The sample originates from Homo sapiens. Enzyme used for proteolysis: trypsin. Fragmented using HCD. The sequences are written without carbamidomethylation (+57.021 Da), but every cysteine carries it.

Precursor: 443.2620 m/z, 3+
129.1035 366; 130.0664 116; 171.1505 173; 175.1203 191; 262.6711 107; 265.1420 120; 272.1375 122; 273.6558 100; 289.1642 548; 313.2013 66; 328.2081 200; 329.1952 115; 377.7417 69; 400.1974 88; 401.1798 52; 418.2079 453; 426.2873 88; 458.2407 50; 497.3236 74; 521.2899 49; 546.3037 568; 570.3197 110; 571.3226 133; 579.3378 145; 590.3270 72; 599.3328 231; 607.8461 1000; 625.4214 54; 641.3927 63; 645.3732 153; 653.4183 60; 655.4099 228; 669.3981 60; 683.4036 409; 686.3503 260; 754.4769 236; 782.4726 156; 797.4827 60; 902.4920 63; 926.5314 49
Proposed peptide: LGVRAWVKENR, 99%
Theoretical neutral mass: 1326.7521 Da; Precursor mass error: +9.1 ppm; Cleavages seen: 9 of 10; Protein match: 3-hydroxyanthranilate 3,4-dioxygenase (HAAO, P46952); Protein positions: 5-15; Species: Homo sapiens; Neutral mass: 1326.764 Da; Stretches of unproven order: V3-R4
Interpreted peaks: 607.8461 (y10²⁺), 546.3037 (y4), 289.1642 (y2), 418.2079 (y3), 683.4036 (b6), 754.4769 (a7), 599.3328 (y10-NH3²⁺), 655.4099 (a6), 175.1203 (y1), 782.4726 (b7), 645.3732 (y5), 579.3378 (y9²⁺), 272.1375 (y2-NH3), 265.1420 (y4-NH3²⁺), 273.6558 (y4²⁺), 426.2873 (b4), 400.1974 (y3-H2O), 497.3236 (b5), 313.2013 (internal GVR), 902.4920 (y7), 401.1798 (y3-NH3), 521.2899 (y8-NH3²⁺)